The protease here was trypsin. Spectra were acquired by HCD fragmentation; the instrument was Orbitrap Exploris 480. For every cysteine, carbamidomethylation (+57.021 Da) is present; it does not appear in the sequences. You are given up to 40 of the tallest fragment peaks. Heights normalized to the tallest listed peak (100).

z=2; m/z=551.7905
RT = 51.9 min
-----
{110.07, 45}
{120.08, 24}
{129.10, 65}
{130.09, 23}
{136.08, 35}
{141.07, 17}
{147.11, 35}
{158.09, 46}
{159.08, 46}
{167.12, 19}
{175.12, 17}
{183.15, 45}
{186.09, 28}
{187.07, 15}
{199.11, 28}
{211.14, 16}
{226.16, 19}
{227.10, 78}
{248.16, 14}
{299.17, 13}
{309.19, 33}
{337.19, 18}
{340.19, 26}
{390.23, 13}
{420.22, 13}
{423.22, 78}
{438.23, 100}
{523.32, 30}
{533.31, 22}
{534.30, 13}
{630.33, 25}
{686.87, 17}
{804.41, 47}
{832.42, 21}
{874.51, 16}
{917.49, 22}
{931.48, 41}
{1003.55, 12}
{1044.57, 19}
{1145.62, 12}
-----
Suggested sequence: NALGELDGVSK, high, 90%
Modifications: none; Molecular formula: C46H79N13O18; Error: -0.1 ppm; Matched intensity: 24%; Backbone bonds with an ion: 4 of 10; Observed mass: 1101.566 Da; Stretches of unproven order: N1-A2, G4-D7, G8-S10
Assignments:
129.10  y(1)-H2O
804.41  y(8)
158.09  a(2)
147.11  y(1)
186.09  b(2)
130.09  y(1)-NH3
917.49  y(9)
299.17  b(3)
390.23  y(4)
Probably mixed in: DAPLNTIVSRPDETK, 3+, precursor 552.63. Ions: b(2) 187.07, y(2) 248.16, y(7) 832.42, y(8) 931.48, y(9) 1044.57, y(10) 1145.62